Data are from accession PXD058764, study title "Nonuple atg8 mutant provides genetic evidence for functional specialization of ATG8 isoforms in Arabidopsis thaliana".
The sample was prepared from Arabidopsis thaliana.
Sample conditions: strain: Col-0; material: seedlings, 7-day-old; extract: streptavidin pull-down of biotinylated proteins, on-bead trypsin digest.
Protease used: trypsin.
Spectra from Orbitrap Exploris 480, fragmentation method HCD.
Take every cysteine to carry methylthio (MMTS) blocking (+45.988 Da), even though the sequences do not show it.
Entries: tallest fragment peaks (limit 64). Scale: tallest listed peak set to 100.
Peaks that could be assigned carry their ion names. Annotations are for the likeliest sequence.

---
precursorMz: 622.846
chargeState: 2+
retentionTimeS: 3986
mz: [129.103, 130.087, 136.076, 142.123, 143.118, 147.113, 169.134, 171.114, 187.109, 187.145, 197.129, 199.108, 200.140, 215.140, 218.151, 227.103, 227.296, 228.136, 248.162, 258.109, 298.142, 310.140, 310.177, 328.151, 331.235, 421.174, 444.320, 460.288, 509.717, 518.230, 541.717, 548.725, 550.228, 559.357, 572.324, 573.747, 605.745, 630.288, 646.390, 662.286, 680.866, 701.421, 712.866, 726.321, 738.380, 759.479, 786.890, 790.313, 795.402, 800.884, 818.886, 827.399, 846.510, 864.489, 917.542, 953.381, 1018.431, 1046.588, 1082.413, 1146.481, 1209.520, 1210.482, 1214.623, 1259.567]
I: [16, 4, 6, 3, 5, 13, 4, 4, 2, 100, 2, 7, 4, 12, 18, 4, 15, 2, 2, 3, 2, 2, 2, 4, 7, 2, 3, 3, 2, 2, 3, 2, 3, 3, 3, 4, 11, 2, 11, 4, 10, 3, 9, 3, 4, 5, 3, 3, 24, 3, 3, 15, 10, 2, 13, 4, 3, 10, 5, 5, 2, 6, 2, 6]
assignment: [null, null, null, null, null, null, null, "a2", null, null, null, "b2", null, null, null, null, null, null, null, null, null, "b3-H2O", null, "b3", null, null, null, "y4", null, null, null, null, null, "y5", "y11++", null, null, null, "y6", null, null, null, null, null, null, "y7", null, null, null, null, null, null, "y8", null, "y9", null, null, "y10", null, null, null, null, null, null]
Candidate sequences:
1. TPEASISVALTR (99%)
Elemental formula: C53H93N15O19
Backbone bonds with an ion: 8 of 11
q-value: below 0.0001
Measured neutral mass: 1243.677 Da